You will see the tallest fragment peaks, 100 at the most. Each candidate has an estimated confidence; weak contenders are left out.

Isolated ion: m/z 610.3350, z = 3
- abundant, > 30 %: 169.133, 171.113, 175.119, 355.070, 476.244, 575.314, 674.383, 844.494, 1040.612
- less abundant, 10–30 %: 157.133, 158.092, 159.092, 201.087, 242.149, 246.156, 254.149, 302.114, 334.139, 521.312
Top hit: GLAFDWVPVGIVVTEAR
Probability: 99%
Modified residues: none
Calculated mass: 1827.9883 Da
Explained intensity: 89%
Bond coverage: 9 of 16
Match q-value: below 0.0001
Protein's organism: Ruegeria pomeroyi
Measured neutral mass: 1827.983 Da
Residues the ladder does not order: G1-L2, F4-V7, P8-V9, G10-I11, T14-E15
Annotation: {"158.09": "y1-NH3+", "159.09": "Imm-W", "171.11": "b2+", "175.12": "y1+", "201.09": "int(EA)", "242.15": "b3+", "246.16": "y2+", "254.15": "int(PVG)", "302.11": "int(DW)", "334.14": "int(AFD)", "476.24": "y4+", "575.31": "y5+", "674.38": "y6+", "844.49": "y8+", "1040.61": "y10+"}

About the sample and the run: Species listed for the study: Alteromonas macleodii and Ruegeria pomeroyi DSS-3. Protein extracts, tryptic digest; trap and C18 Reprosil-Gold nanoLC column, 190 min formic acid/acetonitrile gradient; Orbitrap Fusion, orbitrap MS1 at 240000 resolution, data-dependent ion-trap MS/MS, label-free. Sample conditions: strain: DSS-3; material: cells; medium: acetate. Protease used: trypsin. The mass spectrometer used for acquisition was Orbitrap Fusion.